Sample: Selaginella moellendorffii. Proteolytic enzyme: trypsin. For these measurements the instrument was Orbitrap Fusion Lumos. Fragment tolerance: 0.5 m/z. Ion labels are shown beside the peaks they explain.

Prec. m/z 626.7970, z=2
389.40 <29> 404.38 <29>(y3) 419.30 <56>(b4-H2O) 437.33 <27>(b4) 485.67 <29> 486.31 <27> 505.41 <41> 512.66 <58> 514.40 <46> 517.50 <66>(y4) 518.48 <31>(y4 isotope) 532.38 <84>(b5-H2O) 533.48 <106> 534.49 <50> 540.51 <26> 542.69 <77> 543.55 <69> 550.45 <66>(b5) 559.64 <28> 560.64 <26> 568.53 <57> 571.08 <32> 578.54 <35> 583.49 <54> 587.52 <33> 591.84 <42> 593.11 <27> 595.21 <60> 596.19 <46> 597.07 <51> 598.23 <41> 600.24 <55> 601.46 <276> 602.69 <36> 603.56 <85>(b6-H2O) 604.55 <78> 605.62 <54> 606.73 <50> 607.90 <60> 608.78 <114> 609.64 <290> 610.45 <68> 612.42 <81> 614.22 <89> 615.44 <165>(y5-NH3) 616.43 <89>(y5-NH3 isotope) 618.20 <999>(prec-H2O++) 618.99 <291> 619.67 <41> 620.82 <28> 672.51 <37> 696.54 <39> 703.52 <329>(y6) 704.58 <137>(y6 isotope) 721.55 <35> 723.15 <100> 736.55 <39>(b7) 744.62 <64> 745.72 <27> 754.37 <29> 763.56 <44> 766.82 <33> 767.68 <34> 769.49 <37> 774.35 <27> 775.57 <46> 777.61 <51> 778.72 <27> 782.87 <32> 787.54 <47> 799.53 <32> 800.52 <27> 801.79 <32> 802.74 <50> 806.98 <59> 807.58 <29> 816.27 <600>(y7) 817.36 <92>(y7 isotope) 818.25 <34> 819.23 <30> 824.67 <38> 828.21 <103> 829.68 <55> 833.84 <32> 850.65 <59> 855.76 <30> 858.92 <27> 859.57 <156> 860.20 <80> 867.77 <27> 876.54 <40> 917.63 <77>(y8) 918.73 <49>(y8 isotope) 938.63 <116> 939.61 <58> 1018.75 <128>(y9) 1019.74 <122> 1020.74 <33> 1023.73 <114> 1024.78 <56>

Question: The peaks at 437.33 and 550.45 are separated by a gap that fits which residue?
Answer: The gap is 113.12, which matches leucine or isoleucine (L/I), residue mass 113.08.

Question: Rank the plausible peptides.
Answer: SM(+15.99)TTIADLNDR
Estimated confidence: 0.99

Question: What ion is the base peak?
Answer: m/z: 618.20 | Ion: prec-H2O++ | Description: the whole peptide after loss of water